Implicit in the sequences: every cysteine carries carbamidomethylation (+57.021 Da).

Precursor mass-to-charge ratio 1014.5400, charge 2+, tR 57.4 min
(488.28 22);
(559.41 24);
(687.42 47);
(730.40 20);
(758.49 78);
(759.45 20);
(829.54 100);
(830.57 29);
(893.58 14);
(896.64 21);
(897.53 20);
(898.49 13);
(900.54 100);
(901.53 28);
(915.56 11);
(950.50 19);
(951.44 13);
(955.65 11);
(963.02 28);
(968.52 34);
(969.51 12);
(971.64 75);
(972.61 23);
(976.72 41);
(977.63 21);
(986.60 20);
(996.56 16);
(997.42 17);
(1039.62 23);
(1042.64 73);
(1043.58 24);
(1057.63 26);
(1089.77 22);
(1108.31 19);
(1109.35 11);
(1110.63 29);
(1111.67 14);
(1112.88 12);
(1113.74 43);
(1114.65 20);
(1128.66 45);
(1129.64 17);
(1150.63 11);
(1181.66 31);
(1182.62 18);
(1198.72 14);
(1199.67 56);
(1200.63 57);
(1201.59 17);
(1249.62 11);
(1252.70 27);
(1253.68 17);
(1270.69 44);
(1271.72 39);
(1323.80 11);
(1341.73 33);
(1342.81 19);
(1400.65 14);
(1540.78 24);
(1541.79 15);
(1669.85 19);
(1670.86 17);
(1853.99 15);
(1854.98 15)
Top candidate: TAALSALEASAAAAAAQAEALR, probability 0.99
Elemental formula: C85H146N26O31
Explained intensity: 79%
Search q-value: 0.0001
Protein: Uncharacterized protein (CHLRE_06g255100v5, A0A2K3DMB8)
Position in protein: 305-326
Measured neutral mass: 2027.065 Da
Residues the ladder does not order: T1-L7, A20-L21
Labelled peaks:
488.28: y4
559.41: y5
687.42: y6
758.49: y7
759.45: y7 isotope
829.54: y8
830.57: y8 isotope
900.54: y9
901.53: y9 isotope
915.56: b10
968.52: b11-18
969.51: b11-18 isotope
971.64: y10
972.61: y10 isotope
986.60: b11
1039.62: b12-18
1042.64: y11
1043.58: y11 isotope
1057.63: b12
1110.63: b13-18
1111.67: b13-18 isotope
1113.74: y12
1114.65: y12 isotope
1128.66: b13
1129.64: b13 isotope
1181.66: b14-18
1182.62: b14-18 isotope
1199.67: b14
1200.63: y13
1201.59: y13 isotope
1252.70: b15-18
1270.69: b15
1271.72: y14
1323.80: b16-18
1341.73: b16
1342.81: b16 isotope
1400.65: y15
1540.78: b18
1541.79: b18 isotope
1669.85: b19
1670.86: b19 isotope
1853.99: b21
1854.98: b21 isotope

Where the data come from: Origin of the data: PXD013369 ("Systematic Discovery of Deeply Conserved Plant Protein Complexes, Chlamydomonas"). The sample was prepared from Chlamydomonas reinhardtii. The sample: run type: fraction series; material: whole cells; fraction: 50. Enzymatic digestion was performed using trypsin. The technique used to fragment the peptides was CID. Fragment tolerance: 0.5 m/z.